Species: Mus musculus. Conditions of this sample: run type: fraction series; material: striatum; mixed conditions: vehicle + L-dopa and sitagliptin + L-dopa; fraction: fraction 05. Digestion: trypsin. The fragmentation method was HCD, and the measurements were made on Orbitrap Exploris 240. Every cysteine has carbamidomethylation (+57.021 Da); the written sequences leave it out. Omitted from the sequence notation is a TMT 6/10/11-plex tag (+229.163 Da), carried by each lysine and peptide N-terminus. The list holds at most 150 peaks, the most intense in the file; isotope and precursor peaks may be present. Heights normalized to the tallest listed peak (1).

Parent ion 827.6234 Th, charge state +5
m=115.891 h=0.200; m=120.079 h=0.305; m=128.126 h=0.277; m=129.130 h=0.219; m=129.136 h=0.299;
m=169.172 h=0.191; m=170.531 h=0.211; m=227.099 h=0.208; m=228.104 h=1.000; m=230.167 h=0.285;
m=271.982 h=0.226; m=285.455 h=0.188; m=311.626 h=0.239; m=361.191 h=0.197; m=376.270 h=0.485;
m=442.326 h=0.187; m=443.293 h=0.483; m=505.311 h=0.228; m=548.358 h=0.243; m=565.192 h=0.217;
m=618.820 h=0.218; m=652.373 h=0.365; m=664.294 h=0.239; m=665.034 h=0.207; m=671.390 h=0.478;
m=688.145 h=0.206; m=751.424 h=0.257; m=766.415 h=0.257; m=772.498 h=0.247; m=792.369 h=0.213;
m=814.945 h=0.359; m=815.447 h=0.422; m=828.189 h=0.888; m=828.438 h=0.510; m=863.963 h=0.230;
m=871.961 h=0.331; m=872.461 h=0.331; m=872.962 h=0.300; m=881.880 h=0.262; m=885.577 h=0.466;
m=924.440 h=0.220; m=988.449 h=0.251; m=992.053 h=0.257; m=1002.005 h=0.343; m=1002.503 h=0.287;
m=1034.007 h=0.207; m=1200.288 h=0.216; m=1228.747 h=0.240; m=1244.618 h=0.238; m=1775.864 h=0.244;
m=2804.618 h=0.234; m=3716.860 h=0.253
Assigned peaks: y1 (376.270), b4++ (443.293), b8++ (671.390), b4 (885.577), b11++ iso1 (815.447), y3 (652.373), b11++ (814.945), y15-CH4SO++ (1002.005), b12++ (871.961), b12++ iso1 (872.461), imm. F (120.079), b12++ iso2 (872.962), tag reporter (129.136), y15-CH4SO++ iso1 (1002.503), intact tag (230.167), tag reporter (128.126), y4 (766.415), b3 (772.498), b6++ (548.358), y2 (505.311), tag reporter (129.130), y15++ (1034.007)
Best hit: KANIPIMDTGENPEVPFPRDM(ox)IDLEANFEK, probable
Molecular formula: C175[13C]12H296N41[15N]3O56S2
Theoretical neutral mass: 4133.1422 Da
Precursor error: -14.9 ppm
Explained intensity: 46%
Cleavages seen: 11 of 29
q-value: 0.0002
Protein: V-type proton ATPase 116 kDa subunit a 1 (Atp6v0a1, Q9Z1G4)
Residues: 74-103